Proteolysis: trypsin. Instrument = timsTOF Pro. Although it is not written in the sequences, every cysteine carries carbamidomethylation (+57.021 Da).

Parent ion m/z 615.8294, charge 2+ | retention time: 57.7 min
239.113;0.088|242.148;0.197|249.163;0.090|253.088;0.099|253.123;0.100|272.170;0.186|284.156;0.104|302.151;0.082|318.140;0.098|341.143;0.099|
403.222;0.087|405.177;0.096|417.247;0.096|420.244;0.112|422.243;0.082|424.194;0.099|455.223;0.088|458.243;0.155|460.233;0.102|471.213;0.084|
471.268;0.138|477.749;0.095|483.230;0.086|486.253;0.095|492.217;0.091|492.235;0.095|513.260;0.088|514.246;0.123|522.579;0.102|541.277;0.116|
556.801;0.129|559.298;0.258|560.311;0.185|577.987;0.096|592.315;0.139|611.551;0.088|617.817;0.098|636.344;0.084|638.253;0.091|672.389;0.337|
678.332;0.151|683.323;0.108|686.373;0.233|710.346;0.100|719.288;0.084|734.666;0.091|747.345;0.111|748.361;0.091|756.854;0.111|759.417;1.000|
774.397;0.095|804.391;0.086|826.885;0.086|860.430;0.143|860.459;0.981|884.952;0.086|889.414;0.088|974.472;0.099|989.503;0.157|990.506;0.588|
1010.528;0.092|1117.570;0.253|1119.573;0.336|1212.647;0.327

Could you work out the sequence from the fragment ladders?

Taking the precursor at m/z 615.8294 with its charge of 2+, we get a neutral mass of 1229.644 Da.

Here is the y series, read from the C-terminus and starting from water plus a proton (19.018):
y2 272.170: +253.152 = a gap consistent with P + R
y3 458.243: +186.073 = W
y4 559.298: +101.055 = T
y5 672.389: +113.091 = L/I
y6 759.417: +87.028 = S
y7 860.459: +101.042 = T
y8 989.503: +129.044 = E
y? 1117.570: +128.067 = a gap consistent with Q, or A + G
Delta (MH+ - last y): 113.08 = L/I

The steps fix L<gap 128.067>ETSLTW<gap 253.152>, where a mass stands for residues that they leave open. Each L may be isoleucine.

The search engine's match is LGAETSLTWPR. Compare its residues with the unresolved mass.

128.067 Da is GA, whose residues add up to 128.059.
253.152 Da is PR, whose residues add up to 253.154.
Calculated mass 1229.640 Da; observed 1229.644 Da.

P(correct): 99%
Fragment annotation: 759.417 (y6), 860.459 (y7), 672.389 (y5), 559.298 (y4), 1117.570 (y10), 242.148 (b3), 272.170 (y2), 989.503 (y8), 458.243 (y3), 541.277 (y4-H2O), 486.253 (y8-H2O^2)